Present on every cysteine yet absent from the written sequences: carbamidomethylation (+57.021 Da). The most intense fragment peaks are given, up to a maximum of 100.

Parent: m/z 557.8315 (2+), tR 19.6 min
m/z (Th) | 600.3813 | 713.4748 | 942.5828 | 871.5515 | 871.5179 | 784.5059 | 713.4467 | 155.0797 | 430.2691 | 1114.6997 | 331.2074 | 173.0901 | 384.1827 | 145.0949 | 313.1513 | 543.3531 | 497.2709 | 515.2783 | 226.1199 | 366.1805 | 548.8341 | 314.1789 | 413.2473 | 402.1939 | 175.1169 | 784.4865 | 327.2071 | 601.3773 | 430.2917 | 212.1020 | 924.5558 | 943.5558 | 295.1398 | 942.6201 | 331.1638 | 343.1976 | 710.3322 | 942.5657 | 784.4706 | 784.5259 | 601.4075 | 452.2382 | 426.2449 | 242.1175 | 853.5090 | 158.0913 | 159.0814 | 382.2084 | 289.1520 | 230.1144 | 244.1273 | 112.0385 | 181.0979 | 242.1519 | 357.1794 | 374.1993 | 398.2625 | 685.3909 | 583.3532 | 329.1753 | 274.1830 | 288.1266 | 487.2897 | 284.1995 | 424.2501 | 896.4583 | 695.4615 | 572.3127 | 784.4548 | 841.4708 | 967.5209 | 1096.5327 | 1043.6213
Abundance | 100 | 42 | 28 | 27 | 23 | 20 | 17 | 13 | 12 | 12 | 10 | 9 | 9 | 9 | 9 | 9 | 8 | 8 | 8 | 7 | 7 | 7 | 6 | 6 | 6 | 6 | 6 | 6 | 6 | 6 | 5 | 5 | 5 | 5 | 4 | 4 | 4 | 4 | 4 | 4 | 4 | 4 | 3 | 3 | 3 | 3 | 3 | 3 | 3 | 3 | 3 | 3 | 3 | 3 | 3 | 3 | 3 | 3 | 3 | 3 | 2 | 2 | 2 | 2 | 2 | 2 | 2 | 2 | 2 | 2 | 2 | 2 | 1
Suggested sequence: ATASALGLVGVR
Match confidence: high, 99%
Molecular formula: C48H87N15O15
Theoretical neutral mass: 1113.6506 Da
Error: -1.9 ppm
Cleavages seen: 11 of 11
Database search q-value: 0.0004
Neutral mass: 1113.648 Da
Order taken from the database: none
What each peak is: 600.38 = y6; 713.47 = y7; 871.55 = y9; 784.51 = y8; 155.08 = b2-H2O; 430.27 = y4; 331.21 = y3; 173.09 = b2; 384.18 = b5-H2O; 145.09 = a2; 313.15 = b4-H2O; 543.35 = y5; 497.27 = b6-H2O; 515.28 = b6; 226.12 = b3-H2O; 548.83 = parent-H2O++; 314.18 = y3-NH3; 413.25 = y4-NH3; 402.19 = b5; 175.12 = y1; 212.10 = internal ASA-H2O; 924.56 = y10-H2O; 331.16 = b4; 343.20 = internal ASAL; 942.57 = y10; 853.51 = y9-H2O; 158.09 = y1-NH3; 230.11 = internal ASA; 244.13 = b3; 374.20 = a5; 685.39 = b8; 583.35 = y6-NH3; 274.18 = y2; 572.31 = b7; 784.45 = b9; 841.47 = b10; 1043.62 = y11

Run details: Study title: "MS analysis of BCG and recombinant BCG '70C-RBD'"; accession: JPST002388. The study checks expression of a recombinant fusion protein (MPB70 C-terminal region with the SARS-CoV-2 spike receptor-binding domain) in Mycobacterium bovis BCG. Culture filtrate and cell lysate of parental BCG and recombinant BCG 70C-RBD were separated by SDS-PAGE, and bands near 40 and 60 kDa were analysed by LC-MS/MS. Experimental condition: organism: Mycobacterium bovis BCG; medium: Sauton medium; extract: SDS-PAGE gel band, in-gel trypsin digest. Protein cleavage by trypsin. These spectra were measured on TripleTOF 5600.